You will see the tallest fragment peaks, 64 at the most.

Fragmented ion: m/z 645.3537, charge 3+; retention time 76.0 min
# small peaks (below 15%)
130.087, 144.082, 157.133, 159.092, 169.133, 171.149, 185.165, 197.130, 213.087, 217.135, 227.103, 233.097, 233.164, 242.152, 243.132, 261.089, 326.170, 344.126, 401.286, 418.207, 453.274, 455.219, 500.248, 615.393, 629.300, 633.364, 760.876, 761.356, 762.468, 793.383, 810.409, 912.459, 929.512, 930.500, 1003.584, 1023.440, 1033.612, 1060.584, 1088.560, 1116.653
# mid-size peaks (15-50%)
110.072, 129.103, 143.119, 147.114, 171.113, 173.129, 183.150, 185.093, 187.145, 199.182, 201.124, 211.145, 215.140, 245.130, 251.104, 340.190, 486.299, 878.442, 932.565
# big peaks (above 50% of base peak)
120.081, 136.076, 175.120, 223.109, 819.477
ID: SYDPLELIELKFPLEK
How sure: very likely, 90%
Chemical formula: C92H144N18O27
Precursor mass error: -2.9 ppm
Matched intensity: 38%
Bonds covered: 5 of 15
Order taken from the database: S1-Y2, D3-I8, E9-K11, P13-E15
Labelled peaks:
imm(F) 120.081
a(2) 223.109
imm(Y) 136.076
y(1)-18 129.103
y(1) 147.114
y(4) 486.299
int PLE 340.190
b(2) 251.104
y(1)-17 130.087
b(2)-18 233.097
y(5) 633.364
y(8) 1003.584
int DPLE 455.219
int PLEL 453.274
int DPL 326.170

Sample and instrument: The protease used was trypsin. Tandem mass spectra were obtained by HCD.